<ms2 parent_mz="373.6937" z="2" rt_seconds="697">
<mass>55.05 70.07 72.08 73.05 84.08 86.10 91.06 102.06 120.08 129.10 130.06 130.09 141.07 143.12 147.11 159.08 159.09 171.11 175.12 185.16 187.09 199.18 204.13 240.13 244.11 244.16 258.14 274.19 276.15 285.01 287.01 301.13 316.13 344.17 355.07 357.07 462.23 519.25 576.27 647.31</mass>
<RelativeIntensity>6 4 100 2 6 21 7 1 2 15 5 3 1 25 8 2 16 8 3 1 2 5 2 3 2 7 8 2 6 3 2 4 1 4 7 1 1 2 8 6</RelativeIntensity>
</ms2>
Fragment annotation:
- 72.08: immonium V
- 84.08: immonium K-NH3
- 102.06: immonium E
- 129.10: y1-H2O
- 130.09: y1-NH3
- 143.12: a2
- 147.11: y1
- 159.09: immonium W
- 171.11: b2
- 244.11: internal-GW
- 258.14: y2-H2O
- 276.15: y2
- 301.13: internal-GGW
- 316.13: internal-WE
- 462.23: y3
- 519.25: y4
- 576.27: y5
- 647.31: y6
Peptide: VAGGWEK (99%)
Monoisotopic mass: 745.3759 Da | Precursor mass error: -4.1 ppm | Intensity explained: 70% | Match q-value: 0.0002 | Species: Nitrospira moscoviensis

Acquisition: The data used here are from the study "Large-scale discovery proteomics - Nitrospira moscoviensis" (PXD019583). Source species: Nitrospira moscoviensis. Conditions of this sample: run type: fraction series; strain: M-1; genome: NZ_CP011801.1; material: cells; medium: NOB mineral salts medium with nitrite; setting: membrane bioreactor, steady state; extract: soluble protein fraction, high pH reversed-phase fractionated; fraction: high pH fraction 2. Protein digestion was performed with trypsin. Instrument used: Q Exactive.